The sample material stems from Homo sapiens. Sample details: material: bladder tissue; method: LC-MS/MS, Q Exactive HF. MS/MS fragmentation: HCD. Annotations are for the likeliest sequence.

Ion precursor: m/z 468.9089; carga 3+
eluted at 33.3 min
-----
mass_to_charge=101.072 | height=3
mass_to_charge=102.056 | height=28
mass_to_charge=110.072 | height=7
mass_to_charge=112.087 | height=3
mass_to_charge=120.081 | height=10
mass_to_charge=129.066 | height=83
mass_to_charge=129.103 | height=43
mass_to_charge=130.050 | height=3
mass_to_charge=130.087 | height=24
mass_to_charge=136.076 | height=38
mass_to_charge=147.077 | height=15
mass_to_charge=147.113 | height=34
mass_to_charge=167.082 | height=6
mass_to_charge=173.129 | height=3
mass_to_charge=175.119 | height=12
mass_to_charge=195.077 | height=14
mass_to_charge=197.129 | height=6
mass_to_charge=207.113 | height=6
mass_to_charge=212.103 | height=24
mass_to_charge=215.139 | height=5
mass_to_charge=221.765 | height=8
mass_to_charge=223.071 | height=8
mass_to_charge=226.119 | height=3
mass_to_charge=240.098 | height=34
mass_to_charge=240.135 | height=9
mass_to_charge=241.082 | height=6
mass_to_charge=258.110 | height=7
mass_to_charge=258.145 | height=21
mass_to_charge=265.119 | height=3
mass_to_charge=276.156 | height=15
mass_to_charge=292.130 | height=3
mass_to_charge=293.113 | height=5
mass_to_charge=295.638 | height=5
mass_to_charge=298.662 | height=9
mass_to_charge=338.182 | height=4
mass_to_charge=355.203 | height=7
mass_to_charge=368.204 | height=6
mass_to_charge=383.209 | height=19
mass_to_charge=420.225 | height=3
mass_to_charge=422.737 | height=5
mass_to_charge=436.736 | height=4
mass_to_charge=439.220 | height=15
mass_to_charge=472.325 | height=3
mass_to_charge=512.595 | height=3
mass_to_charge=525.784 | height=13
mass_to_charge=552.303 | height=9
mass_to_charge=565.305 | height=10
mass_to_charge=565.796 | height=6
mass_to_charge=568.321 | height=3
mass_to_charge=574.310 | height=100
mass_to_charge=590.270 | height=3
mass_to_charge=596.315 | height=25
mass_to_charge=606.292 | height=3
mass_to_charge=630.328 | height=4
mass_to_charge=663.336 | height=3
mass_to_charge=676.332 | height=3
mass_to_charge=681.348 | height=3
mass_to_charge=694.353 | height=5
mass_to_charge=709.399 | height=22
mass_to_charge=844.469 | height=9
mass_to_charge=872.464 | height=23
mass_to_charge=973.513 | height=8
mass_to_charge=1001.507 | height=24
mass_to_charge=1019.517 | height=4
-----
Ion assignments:
147.113 → y1 +K
276.156 → y2 +E
439.220 → y3 +Y
552.303 → y4 +I
681.348 → y5 +E
525.784 → y8++ +NRV
574.310 → y9++ +P
383.209 → y9+++
258.110 → b2 +EQ
129.103 → y1-H2O
130.087 → y1-NH3
258.145 → y2-H2O
663.336 → y5-H2O
565.305 → y9-H2O++
565.796 → y9-NH3++
240.098 → b2-H2O
241.082 → b2-NH3
102.056 → a1
212.103 → PN internal
226.119 → QP internal
265.119 → YE-CO internal
293.113 → YE internal
368.204 → PNR internal
596.315 → PNRVE internal
709.399 → PNRVEI internal
101.072 → Q immonium
112.087 → R-NH3 immonium
136.076 → Y immonium
Candidate: EQPNRVEIYEK (99%)
Calculated monoisotopic mass: 1403.7045 Da; Mass error: +0.3 ppm; Precursor neutral mass: 1403.705 Da; Order not shown by the fragments: E1-Q2, N4-V6